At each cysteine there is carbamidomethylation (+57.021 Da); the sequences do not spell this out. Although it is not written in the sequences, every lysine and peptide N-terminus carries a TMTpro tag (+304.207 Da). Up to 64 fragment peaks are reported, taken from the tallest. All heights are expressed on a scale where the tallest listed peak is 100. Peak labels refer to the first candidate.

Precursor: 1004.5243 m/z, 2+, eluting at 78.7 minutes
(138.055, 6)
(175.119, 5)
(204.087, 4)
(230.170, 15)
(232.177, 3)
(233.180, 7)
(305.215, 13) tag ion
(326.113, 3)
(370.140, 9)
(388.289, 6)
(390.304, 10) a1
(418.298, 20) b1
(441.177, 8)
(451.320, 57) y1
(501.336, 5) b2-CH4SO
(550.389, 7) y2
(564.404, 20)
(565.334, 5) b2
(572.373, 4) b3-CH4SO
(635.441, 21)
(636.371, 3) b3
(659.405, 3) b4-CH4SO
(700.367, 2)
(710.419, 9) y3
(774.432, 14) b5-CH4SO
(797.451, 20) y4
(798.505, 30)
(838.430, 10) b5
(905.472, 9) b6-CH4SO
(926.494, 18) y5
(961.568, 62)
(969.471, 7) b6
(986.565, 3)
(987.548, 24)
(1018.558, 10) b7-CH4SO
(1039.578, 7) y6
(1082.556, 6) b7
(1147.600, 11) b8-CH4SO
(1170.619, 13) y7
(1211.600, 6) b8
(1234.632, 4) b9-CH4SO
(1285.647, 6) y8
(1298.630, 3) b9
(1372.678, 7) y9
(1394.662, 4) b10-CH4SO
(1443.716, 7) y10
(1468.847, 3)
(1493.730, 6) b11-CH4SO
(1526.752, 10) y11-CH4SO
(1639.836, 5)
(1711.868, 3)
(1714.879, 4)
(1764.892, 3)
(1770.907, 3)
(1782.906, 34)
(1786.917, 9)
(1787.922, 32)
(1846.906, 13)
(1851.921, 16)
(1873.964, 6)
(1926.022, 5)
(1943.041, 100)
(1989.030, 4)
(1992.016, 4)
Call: LM[Oxidation]ASDMIESCVK
P(correct): 99%
Modifications: oxidation on M2 | Formula: C72[13C]14H148N16[15N]4O27S3 | Error: +0.2 ppm | Neutral mass: 2007.034 Da | Residues the ladder does not order: none

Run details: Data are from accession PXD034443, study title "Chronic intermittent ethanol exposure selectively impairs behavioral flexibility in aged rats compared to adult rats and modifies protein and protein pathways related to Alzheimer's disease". Species of origin: Rattus norvegicus. Sample conditions: material: hippocampus; time: young adult (8 weeks old at start); tmt mix: ethanol gavage and water gavage rats; fraction: 2. Digest: trypsin. Instrument: Q Exactive HF.